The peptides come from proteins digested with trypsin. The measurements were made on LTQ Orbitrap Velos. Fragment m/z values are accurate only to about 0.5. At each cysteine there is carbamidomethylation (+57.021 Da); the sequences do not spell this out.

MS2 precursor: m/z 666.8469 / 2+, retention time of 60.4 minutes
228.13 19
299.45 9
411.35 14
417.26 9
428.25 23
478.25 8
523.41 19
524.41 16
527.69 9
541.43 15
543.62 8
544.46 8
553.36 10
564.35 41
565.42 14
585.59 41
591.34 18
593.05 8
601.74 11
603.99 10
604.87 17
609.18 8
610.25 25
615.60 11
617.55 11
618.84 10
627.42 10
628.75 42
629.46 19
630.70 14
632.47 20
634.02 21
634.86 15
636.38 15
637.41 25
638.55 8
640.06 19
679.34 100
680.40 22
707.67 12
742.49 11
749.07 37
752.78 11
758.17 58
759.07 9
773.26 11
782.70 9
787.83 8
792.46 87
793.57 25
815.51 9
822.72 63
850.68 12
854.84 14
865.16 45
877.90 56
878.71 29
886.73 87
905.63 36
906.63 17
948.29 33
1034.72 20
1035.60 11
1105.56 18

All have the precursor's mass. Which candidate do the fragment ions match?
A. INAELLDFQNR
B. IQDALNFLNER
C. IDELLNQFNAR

INAELLDFQNR, choice A. Compare the matched b and y ions: 13 for A, 5 for B and 3 for C.

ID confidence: 99%
Fragment ions: 679.34 [y5]; 792.46 [y6]; 564.35 [y4]; 905.63 [y7]; 793.57 [y6 isotope]; 637.41 [b6-17]; 428.25 [b4]; 680.40 [y5 isotope]; 1034.72 [y8]; 228.13 [b2]; 523.41 [b5-18]; 1105.56 [y9]; 906.63 [y7 isotope]; 541.43 [b5]; 636.38 [b6-18]; 565.42 [y4 isotope]; 1035.60 [y8 isotope]; 553.36 [y9(2+)]; 417.26 [y3]; 638.55 [b6-17 isotope]